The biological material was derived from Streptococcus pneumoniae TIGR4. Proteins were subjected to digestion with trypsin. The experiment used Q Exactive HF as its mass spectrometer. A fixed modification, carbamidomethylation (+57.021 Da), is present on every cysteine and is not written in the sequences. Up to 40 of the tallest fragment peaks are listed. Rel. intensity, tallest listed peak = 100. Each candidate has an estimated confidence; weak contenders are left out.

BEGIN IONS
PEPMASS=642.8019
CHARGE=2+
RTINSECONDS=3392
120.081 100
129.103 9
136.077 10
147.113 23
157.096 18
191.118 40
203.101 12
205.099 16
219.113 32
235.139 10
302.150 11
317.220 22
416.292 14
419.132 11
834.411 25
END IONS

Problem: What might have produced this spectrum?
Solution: FATMCEEVGIK
Confidence: 0.99

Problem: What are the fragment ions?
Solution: 147.113 = y1, 317.220 = y3, 416.292 = y4, 834.411 = y7, 219.113 = b2, 129.103 = y1-H2O, 302.150 = b3-H2O, 191.118 = a2, 120.081 = immonium F